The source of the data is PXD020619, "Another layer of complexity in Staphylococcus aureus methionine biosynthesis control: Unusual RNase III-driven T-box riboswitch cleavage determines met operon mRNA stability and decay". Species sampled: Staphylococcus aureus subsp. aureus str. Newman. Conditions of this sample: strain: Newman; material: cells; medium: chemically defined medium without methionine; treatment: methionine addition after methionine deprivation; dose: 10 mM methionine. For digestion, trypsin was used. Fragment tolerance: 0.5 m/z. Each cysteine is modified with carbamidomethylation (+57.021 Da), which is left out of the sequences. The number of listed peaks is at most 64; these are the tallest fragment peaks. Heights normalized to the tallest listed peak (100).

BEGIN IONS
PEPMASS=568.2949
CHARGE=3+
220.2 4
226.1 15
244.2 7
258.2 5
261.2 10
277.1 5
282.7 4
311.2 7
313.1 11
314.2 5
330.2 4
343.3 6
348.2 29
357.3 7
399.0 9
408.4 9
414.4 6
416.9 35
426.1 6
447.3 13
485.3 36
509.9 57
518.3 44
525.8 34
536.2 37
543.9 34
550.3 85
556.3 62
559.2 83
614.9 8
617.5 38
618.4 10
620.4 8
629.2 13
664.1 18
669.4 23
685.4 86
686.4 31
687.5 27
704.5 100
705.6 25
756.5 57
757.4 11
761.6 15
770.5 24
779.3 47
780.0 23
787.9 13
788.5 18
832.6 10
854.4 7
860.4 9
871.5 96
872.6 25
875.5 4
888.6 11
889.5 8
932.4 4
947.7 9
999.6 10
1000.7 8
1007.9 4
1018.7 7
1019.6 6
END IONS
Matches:
1. REAQAEADKSVAVSNK - 99%
Modified residues: none
Molecular formula: C69H119N23O27
Calculated mass: 1701.8646 Da
Precursor mass error: -1.0 ppm
Bonds covered: 13 of 15
Protein: Uncharacterized protein (NWMN_1631, A0A0H3KH29)
Protein positions: 131-146
Taxon: Staphylococcus aureus
Observed mass: 1701.863 Da
Residues the ladder does not order: R1-A3
Peak labels:
  244.2 y2-NH3
  258.2 a2
  261.2 y2
  330.2 y3-H2O
  343.3 b6 2+
  348.2 y3
  357.3 b3
  416.9 y8 2+
  447.3 y4
  485.3 b4
  509.9 y10 2+
  518.3 y5
  543.9 b10 2+
  556.3 b5
  617.5 y6
  618.4 y6 isotope
  629.2 b12 2+
  669.4 b13-H2O 2+
  685.4 b6
  686.4 b6 isotope
  704.5 y7
  705.6 y7 isotope
  756.5 b7
  757.4 b7 isotope
  779.3 b15 2+
  832.6 y8
  854.4 b8-NH3
  871.5 b8
  872.6 b8 isotope
  999.6 b9
  1000.7 b9 isotope
  1018.7 y10